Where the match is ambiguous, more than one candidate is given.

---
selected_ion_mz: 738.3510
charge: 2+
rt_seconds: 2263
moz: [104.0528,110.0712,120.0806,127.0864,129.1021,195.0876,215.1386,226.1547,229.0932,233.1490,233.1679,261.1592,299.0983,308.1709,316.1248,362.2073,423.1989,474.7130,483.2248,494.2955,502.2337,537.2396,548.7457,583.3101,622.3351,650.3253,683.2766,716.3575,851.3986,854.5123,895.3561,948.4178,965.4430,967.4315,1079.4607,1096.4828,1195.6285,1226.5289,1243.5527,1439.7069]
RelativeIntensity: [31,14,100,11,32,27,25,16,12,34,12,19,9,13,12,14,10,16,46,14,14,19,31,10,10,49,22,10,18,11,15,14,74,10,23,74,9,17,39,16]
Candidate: GHLDNISNNMFLT
Est. probability: 99%
Other candidates: n/a
Molecular formula: C63H98N18O21S; Calculated mass: 1474.6875 Da; Precursor error: -0.0 ppm; Share of listed intensity explained: 77%; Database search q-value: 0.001; From protein: Aconitate hydratase, mitochondrial (LOC103510188, A0A3Q0IZI1); Position in protein: 614-626; Taxon: Diaphorina citri; Residues the ladder does not order: G1-H2, S7-N8, L12-T13
Ion assignments:
* 104.0528 = imm(M)
* 110.0712 = imm(H)
* 120.0806 = imm(F)
* 195.0876 = b2
* 215.1386 = y2-H2O
* 229.0932 = NN internal
* 233.1490 = y2
* 261.1592 = FL internal
* 308.1709 = b3
* 316.1248 = SNN internal
* 362.2073 = y3-H2O
* 423.1989 = b4
* 474.7130 = b9-NH3(2+)
* 483.2248 = b9(2+)
* 537.2396 = b5
* 548.7457 = b10(2+)
* 650.3253 = b6
* 851.3986 = b8
* 948.4178 = b9-NH3
* 965.4430 = b9
* 1079.4607 = b10-NH3
* 1096.4828 = b10
* 1226.5289 = b11-NH3
* 1243.5527 = b11

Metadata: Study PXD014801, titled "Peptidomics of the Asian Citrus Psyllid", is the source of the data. Taxonomy: Diaphorina citri. The peptides were not produced by a protease digestion step. Instrument used: Orbitrap Fusion Lumos.